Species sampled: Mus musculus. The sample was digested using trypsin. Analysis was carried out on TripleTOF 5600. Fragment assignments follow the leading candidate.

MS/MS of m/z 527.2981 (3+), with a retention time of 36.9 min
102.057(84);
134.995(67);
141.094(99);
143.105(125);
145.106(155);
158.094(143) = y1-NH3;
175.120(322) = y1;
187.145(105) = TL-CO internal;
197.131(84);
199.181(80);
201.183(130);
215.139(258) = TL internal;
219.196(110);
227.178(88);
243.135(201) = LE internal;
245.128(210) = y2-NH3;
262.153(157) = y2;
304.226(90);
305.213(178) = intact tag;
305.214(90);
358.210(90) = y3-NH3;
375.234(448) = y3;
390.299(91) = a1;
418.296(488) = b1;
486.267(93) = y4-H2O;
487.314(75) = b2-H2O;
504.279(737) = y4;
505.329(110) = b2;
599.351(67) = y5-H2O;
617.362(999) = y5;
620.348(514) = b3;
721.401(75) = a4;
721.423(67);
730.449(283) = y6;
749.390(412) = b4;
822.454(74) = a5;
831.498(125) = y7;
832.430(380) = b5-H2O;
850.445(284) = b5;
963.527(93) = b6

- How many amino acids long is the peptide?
  Residue count: 11.

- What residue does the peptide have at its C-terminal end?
  Residue: arginine (R).

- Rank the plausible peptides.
  [iTRAQ8plex]-LSDETLLEISR (very high, 99%)

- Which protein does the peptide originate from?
  Hexokinase-2 (Hk2, O08528), residues 31 to 41.

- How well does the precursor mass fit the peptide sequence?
  -3.0 ppm, based on a calculated m/z of 527.2997.

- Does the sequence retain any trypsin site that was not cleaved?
  There are none.

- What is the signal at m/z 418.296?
  The ion b1 gives the peak at m/z 418.296; it corresponds to the first residue (L), charge 1+.